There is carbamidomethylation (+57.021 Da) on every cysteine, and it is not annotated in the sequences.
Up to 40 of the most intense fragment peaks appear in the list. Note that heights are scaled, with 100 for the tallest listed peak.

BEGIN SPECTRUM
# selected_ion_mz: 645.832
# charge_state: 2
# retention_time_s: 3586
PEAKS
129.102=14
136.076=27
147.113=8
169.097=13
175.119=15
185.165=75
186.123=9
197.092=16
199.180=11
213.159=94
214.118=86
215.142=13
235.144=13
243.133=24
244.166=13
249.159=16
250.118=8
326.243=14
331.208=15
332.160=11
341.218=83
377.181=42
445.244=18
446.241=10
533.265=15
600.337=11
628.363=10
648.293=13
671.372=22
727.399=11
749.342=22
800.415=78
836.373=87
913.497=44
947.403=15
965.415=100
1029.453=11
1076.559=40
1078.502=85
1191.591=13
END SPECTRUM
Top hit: VLIESTDSDGVR (confident, 99%)
Mods: none
Calculated mass: 1289.6463 Da
Intensity explained: 48%
Neutral mass: 1289.649 Da
Matched peaks:
y1	175.119
a2	185.165
b2	213.159
int. IE	243.133
b3	326.243
y3	331.208
y5	533.265
y6	648.293
y7	749.342
y8	836.373
y9-H2O	947.403
y9	965.415
y10	1078.502
y11	1191.591
Probably mixed in: VNYIEASTAPPK, 2+, precursor 645.34. Ions: y1 147.113, b2 214.118, y2 244.166, y3 341.218, b3 377.181, y6 600.337, y7 671.372, y8 800.415, y9 913.497, y10 1076.559

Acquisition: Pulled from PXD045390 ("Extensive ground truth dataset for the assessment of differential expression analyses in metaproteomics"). The proteins were cleaved with trypsin. Mass spectrometer Orbitrap Exploris 480, fragmentation HCD.